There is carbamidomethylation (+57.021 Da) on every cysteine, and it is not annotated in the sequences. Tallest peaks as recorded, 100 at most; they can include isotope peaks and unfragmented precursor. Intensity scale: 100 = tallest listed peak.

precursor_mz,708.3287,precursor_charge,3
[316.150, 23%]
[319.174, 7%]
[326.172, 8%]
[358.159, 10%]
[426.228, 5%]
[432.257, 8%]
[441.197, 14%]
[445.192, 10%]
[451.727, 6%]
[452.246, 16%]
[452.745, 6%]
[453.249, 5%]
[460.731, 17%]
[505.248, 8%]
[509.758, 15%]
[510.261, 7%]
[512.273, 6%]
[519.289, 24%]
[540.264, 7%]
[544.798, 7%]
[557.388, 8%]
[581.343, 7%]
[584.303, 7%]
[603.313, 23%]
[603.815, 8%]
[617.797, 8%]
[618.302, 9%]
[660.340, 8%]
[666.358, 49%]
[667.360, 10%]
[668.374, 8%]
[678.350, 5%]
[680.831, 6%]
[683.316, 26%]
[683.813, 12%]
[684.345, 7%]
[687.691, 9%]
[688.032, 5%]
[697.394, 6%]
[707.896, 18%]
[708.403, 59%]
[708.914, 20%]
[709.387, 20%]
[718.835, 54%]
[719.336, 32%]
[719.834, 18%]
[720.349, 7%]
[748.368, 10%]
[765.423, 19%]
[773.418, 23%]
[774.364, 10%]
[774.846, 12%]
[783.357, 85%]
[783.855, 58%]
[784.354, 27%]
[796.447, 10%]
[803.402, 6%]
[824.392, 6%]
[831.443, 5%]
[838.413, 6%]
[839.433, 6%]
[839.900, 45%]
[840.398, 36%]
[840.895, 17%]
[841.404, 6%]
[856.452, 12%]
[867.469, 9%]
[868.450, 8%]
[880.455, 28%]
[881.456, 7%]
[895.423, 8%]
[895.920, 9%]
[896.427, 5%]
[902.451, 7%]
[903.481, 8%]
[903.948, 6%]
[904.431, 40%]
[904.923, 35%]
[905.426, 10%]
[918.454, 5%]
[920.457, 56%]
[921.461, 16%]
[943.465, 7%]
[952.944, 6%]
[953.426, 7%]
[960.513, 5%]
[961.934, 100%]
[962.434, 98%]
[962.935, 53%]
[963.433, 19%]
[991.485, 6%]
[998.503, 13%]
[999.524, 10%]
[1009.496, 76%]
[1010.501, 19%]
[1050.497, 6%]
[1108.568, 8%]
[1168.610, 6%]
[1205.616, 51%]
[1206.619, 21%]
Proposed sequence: SLDELEAMTDDACDILRR (99%)
Precursor error: -1.3 ppm
Backbone bonds with an ion: 10 of 17
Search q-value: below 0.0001
Source protein: Serine--tRNA ligase (serS, Q1DAZ4)
Organism: Myxococcus xanthus
Stretches of unproven order: S1-L2, T9-D10, A12-D14, I15-R18
Labelled peaks: 316.150 [b_3+], 358.159 [LDE internal], 445.192 [b_4+], 452.246 [y_7++], 452.745 [y_7++ iso1], 453.249 [y_7++ iso2], 509.758 [y_8++], 510.261 [y_8++ iso1], 540.264 [b_5-H2O+], 557.388 [y_4+], 617.797 [y_10++], 618.302 [y_10++ iso1], 683.316 [y_11++], 683.813 [y_11++ iso1], 718.835 [y_12++], 719.336 [y_12++ iso1], 719.834 [y_12++ iso2], 774.846 [y_13-NH3++], 783.357 [y_13++], 783.855 [y_13++ iso1], 784.354 [y_13++ iso2], 839.900 [y_14++], 840.398 [y_14++ iso1], 840.895 [y_14++ iso2], 841.404 [y_14++ iso3], 903.481 [y_7+], 953.426 [y_16-NH3++], 961.934 [y_16++], 962.434 [y_16++ iso1], 962.935 [y_16++ iso2], 963.433 [y_16++ iso3]

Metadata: The sample was obtained from Myxococcus xanthus DK 1622. Protease used: trypsin. Instrument: Orbitrap Exploris 480 (fragmentation by HCD).